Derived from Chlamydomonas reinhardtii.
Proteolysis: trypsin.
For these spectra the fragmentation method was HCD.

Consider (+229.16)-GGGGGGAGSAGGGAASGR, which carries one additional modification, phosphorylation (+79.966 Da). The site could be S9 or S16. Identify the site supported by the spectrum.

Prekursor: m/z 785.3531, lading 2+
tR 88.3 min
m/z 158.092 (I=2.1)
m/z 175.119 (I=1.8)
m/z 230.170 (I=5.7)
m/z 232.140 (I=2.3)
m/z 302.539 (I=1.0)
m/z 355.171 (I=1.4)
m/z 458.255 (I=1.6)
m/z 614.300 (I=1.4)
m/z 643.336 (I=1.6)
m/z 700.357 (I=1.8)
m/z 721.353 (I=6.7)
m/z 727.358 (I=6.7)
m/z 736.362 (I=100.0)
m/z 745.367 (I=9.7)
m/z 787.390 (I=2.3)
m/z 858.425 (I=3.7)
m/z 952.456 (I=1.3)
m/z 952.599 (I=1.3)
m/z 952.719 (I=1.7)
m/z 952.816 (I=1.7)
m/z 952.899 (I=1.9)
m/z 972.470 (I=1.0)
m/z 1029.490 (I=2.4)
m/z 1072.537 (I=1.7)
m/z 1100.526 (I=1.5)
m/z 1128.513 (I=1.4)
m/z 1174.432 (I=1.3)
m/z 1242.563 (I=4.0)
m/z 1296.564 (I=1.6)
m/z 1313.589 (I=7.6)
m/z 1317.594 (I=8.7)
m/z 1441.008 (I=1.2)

Agreement with b9 at 787.390, b10 at 858.425 and b13 at 1029.490 is found for S16 but not for S9. Modified at S16: (+229.16)-GGGGGGAGSAGGGAAS(+79.97)GR.

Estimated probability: 99%
Fragment matches:
mz,ion
736.362,p-H3PO4²⁺
230.170,tag ion
858.425,b10
1029.490,b13
232.140,y2
787.390,b9
158.092,y1-NH3
700.357,b8
175.119,y1
1072.537,a14
458.255,b4
643.336,b7
1100.526,b14
1128.513,y16-H3PO4
614.300,y8-H3PO4
972.470,b12